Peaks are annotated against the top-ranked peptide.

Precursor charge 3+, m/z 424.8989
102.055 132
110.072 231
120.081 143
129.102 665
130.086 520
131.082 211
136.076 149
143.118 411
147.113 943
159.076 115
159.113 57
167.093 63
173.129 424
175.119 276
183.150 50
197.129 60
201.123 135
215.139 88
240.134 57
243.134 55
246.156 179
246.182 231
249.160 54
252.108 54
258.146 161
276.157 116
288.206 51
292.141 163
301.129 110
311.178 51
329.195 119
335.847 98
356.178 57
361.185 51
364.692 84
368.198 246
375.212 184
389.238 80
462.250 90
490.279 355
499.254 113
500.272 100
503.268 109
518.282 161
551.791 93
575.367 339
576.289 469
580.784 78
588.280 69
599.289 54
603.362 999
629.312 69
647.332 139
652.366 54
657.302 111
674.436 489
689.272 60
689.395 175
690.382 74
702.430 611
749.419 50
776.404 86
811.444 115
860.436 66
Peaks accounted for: H immonium 110.07, a2 143.12, y1 175.12, y2 246.16, y8 3+ 335.85, y3 361.19, y9 3+ 368.20, b4 462.25, y8 2+ 503.27, y9 2+ 551.79, y5 599.29, y7 811.44
Putative peptide: GIPH[Carbamidomethyl]LVTHDAR
Assignment confidence: tentative
Neutral mass: 1271.675 Da

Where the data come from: The sample was sourced from Homo sapiens. Sample details: material: cells; extract: anti-Flag immunoprecipitation. The proteins had been digested by trypsin. Spectra were recorded on Q Exactive HF using HCD fragmentation.